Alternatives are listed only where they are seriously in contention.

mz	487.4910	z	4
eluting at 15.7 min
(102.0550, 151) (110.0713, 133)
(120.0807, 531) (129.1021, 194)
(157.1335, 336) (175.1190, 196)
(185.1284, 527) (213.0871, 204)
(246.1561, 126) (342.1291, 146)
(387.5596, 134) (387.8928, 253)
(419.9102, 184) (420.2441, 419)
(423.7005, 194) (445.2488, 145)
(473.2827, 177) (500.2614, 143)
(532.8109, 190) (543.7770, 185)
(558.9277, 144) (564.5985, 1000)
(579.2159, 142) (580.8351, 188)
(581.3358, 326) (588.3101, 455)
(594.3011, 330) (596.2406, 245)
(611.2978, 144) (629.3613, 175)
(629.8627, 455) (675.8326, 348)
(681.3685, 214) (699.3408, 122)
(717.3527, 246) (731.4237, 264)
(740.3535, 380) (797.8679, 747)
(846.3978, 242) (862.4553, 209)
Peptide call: IAAPDEYTSHMGTKAAQR (high, 99%)
Modified residues: none
Precursor mass error: +1.7 ppm
Matched intensity: 51%
Backbone bonds with an ion: 11 of 17
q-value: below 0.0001
Protein's organism: Akkermansia muciniphila
Peak assignments: 564.5985 (y15^3); 797.8679 (y14^2); 185.1284 (b2); 740.3535 (y13^2); 675.8326 (y12^2); 157.1335 (a2); 594.3011 (y11^2); 846.3978 (y15^2); 862.4553 (y8); 213.0871 (PD internal); 175.1190 (y1); 423.7005 (y15^4); 543.7770 (y10^2); 102.0550 (imm(E)); 342.1291 (PDE internal); 445.2488 (y4); 500.2614 (y9^2); 110.0713 (imm(H))
Apparently also in the isolation window: QHSDQFEDNLAR [z=3] - 246.1561 (y2); 473.2827 (y4); 588.3101 (y5); 596.2406 (b5); 717.3527 (y6)

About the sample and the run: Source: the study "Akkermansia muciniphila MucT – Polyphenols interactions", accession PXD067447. The biological source of the sample is Akkermansia muciniphila ATCC BAA-835. Protein cleavage by trypsin. Spectra from Orbitrap Exploris 480, fragmentation method HCD.